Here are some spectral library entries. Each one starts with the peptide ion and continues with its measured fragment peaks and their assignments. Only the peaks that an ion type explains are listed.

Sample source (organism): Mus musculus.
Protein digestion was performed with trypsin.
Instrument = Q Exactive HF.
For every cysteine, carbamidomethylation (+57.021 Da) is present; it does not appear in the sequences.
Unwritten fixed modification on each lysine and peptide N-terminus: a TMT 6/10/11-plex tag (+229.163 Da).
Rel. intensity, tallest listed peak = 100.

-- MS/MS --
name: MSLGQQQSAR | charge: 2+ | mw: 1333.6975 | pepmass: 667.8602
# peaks
peak 101.072 11 imm. Q
peak 112.087 6 imm. R-NH3
peak 158.093 15 y1-NH3+
peak 175.119 30 y1+
peak 229.130 4 y2-NH3+
peak 230.170 100 intact tag
peak 246.156 6 y2+
peak 314.146 4 GQQ internal
peak 316.162 3 y3-NH3+
peak 333.188 4 y3+
peak 333.216 11 a1+
peak 361.211 16 b1+
peak 420.249 5 a2+
peak 448.243 19 b2+
peak 461.249 4 y4+
peak 533.334 6 a3+
peak 561.327 19 b3+
peak 618.349 17 b4+
peak 718.413 8 a5+
peak 746.408 20 b5+
peak 774.385 10 y7+
peak 846.477 3 a6+
peak 874.467 10 b6+
peak 887.473 7 y8+
peak 974.503 16 y9+
Confidence: 99%